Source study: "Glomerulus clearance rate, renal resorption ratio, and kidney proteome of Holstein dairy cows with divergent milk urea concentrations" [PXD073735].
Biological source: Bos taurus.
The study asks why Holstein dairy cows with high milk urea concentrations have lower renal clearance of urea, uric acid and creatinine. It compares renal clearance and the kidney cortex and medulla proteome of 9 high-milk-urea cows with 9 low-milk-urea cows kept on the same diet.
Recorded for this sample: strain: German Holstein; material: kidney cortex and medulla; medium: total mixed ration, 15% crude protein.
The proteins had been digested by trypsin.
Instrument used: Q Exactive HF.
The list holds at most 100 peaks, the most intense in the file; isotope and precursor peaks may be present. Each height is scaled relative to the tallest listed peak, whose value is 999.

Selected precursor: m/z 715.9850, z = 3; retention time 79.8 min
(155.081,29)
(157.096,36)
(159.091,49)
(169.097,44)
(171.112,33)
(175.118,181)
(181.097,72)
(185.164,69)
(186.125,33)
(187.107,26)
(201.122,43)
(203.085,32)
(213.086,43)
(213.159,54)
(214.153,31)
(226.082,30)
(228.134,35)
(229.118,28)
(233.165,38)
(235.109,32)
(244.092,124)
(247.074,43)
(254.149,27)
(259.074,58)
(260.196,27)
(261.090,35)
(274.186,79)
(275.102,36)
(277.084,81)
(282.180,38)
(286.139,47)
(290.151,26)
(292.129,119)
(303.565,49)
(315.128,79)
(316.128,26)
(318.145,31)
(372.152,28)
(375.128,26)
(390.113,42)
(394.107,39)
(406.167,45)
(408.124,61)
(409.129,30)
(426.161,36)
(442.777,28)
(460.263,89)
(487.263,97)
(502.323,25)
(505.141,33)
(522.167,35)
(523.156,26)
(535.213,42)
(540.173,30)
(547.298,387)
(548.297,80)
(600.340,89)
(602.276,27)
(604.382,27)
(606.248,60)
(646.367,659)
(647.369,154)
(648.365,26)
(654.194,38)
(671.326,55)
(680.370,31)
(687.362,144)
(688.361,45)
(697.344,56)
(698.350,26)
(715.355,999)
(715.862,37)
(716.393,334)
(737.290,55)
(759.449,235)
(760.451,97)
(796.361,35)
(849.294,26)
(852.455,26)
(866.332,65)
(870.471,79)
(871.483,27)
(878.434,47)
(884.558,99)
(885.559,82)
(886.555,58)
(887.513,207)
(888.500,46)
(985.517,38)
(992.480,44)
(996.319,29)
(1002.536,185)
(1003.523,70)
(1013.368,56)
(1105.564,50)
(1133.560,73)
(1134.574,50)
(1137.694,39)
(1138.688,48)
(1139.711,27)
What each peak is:
m/z 175.12: y1 +R
m/z 274.19: y2 +V
m/z 460.26: y3 +W
m/z 547.30: y4 +S
m/z 646.37: y5 +V
m/z 759.45: y6 +I
m/z 887.51: y7 +Q
m/z 1002.54: y8 +D
m/z 292.13: b2 +YQ
m/z 406.17: b3 +N
m/z 535.21: b4 +E
m/z 606.25: b5 +A
m/z 737.29: b6 +M
m/z 866.33: b7 +E
m/z 1013.37: b8 +M[Oxidation]
m/z 870.47: y7-NH3
m/z 985.52: y8-NH3
m/z 275.10: b2-NH3
m/z 169.10: internal-VS-H2O
m/z 185.16: internal-IV-CO
m/z 187.11: internal-VS
m/z 203.09: internal-AM
m/z 213.16: internal-IV
m/z 226.08: internal-NE-H2O
m/z 244.09: internal-NE
m/z 247.07: internal-MD
m/z 259.07: internal-EM[Oxidation]-H2O
m/z 261.09: internal-ME
m/z 277.08: internal-EM[Oxidation]
m/z 315.13: internal-NEA
m/z 372.15: internal-QNE
m/z 390.11: internal-MEM[Oxidation]-H2O
m/z 394.11: internal-M[Oxidation]MD
m/z 408.12: internal-MEM[Oxidation]
m/z 522.17: internal-M[Oxidation]MDQ
m/z 159.09: immonium W
m/z 409.13: internal-MEM[Oxidation] 13C
m/z 548.30: y4 13C
m/z 647.37: y5 13C
m/z 760.45: y6 13C
Shortlist: {"YQNEAMEM[Oxidation]MDQIVSWVR": "95%"}
Matched intensity: 50%; Bond coverage: 15 of 16; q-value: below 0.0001; Measured neutral mass: 2144.933 Da